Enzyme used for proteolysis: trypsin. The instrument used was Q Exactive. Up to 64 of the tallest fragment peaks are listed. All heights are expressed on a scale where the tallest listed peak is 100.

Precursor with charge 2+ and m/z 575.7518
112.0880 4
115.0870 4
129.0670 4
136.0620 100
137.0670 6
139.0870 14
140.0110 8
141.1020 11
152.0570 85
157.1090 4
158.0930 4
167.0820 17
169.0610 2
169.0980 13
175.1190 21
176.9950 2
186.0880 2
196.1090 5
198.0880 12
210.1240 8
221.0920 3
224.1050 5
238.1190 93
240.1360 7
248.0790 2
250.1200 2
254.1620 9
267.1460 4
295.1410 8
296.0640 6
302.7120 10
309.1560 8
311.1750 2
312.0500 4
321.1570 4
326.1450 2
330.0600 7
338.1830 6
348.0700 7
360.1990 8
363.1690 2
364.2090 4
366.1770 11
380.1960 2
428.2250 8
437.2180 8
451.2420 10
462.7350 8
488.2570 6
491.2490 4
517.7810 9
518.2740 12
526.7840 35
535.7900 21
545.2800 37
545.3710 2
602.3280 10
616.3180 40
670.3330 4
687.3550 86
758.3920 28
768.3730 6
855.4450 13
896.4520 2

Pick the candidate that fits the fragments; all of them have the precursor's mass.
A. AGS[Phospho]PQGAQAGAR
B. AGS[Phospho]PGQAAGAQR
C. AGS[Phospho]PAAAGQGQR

Pick C, AGS[Phospho]PAAAGQGQR.

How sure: very strong
What each peak is:
mz,ion
112.0880,immonium R-NH3
129.0670,b2
157.1090,y1-H2O
158.0930,y1-NH3
175.1190,y1
198.0880,b3-H3PO4
240.1360,int. PAA
295.1410,b4-H3PO4
296.0640,b3
360.1990,y3
366.1770,b5-H3PO4
428.2250,y9++
437.2180,b6-H3PO4
462.7350,y10-H3PO4++
488.2570,y4
491.2490,y11-H3PO4++
545.2800,y5
616.3180,y6
670.3330,y7-NH3
687.3550,y7
758.3920,y8
855.4450,y9